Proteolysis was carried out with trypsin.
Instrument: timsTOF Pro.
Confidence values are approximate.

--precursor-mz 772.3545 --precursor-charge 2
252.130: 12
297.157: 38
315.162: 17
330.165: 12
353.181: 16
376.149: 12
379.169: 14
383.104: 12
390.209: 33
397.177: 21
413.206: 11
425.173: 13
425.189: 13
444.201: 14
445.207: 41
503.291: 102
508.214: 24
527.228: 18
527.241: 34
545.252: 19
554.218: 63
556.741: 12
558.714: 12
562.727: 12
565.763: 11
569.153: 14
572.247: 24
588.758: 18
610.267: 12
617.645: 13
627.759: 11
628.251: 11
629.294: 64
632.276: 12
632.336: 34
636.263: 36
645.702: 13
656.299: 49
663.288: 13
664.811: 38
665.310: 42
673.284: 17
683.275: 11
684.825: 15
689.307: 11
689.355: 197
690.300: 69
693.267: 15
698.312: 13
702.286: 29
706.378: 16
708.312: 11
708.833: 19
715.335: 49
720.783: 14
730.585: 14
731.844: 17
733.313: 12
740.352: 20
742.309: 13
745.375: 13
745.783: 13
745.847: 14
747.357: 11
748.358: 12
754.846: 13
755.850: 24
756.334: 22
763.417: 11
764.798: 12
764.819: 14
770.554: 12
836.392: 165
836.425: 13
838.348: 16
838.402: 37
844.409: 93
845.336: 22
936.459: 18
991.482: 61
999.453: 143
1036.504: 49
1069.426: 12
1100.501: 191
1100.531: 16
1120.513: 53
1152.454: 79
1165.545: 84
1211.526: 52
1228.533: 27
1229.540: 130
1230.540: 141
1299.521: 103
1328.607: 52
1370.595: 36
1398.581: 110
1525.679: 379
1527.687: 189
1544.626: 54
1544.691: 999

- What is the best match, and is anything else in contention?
  NTVETYM(+15.99)GELQSR
Posterior probability: 99%

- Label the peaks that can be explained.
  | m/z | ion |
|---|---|
| 297.157 | b3-H2O |
| 315.162 | b3 |
| 330.165 | internal TVE |
| 390.209 | y3 |
| 444.201 | b4 |
| 503.291 | y4 |
| 527.241 | b5-H2O |
| 545.252 | b5 |
| 632.336 | y5 |
| 656.299 | y11-NH3(2+) |
| 664.811 | y11(2+) |
| 665.310 | y11(2+) isotope |
| 689.355 | y6 |
| 690.300 | b6-H2O |
| 708.312 | b6 |
| 715.335 | y12(2+) |
| 740.352 | parent-CH4SO(2+) |
| 836.392 | y7 |
| 999.453 | y8 |
| 1036.504 | y9-CH4SO |
| 1100.501 | y9 |
| 1165.545 | y10-CH4SO |
| 1211.526 | y10-H2O |
| 1229.540 | y10 |
| 1230.540 | y10 isotope |
| 1328.607 | y11 |